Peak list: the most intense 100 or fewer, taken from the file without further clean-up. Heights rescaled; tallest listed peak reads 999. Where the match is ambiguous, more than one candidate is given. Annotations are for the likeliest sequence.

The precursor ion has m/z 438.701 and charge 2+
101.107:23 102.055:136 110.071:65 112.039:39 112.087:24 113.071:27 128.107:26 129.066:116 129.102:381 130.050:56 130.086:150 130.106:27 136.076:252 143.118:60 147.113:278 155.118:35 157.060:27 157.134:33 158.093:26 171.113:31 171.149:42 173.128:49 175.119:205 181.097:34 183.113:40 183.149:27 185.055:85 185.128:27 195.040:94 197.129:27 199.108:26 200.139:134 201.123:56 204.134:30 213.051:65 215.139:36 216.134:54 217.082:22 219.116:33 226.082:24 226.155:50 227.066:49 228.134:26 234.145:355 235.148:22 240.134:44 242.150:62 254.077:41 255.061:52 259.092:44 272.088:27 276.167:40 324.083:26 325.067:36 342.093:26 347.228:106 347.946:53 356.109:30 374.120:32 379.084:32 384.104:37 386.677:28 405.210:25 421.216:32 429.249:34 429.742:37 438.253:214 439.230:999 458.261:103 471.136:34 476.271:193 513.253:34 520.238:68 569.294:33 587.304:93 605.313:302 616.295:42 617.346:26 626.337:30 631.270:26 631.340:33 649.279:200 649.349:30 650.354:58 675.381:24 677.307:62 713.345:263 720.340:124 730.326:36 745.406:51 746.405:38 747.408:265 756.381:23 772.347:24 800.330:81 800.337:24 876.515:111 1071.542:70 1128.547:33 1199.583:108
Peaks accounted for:
| m/z | ion |
|---|---|
| 147.113 | y1 +K |
| 234.145 | y2 +S |
| 347.228 | y3 +L |
| 476.271 | y4 +E |
| 605.313 | y5 +E |
| 720.340 | y6 +D |
| 157.060 | b1 +(ac)-N |
| 272.088 | b2 +D |
| 129.102 | y1-H2O |
| 130.086 | y1-NH3 |
| 216.134 | y2-H2O |
| 458.261 | y4-H2O |
| 587.304 | y5-H2O |
| 254.077 | b2-H2O |
| 255.061 | b2-NH3 |
| 384.104 | b3-NH3 |
| 129.066 | a1 |
| 356.109 | internal DEE-H2O |
| 374.120 | internal DEE |
| 101.107 | imm. K |
| 102.055 | imm. E |
| 130.106 | y1-H2O isotope |
| 235.148 | y2 isotope |
Peptide call: (ac)-NDEELSK
Assignment confidence: 85%
Other contenders: none
Share of listed intensity explained: 33%; Bonds covered: 6 of 6; Order taken from the database: none

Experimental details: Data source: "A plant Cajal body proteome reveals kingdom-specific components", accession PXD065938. The biological source of the sample is Nicotiana benthamiana. Recorded for this sample: material: leaf nuclear fractions and isolated Cajal bodies; extract: fluorescence-activated sorted nuclei and particles, crosslink reversed; method: label-free, Orbitrap Exploris 480, top20 HCD; pooled peak list. Enzyme used for proteolysis: trypsin. Peaks come from MaxQuant's processed lists, in which most multiply charged fragments are given as 1+.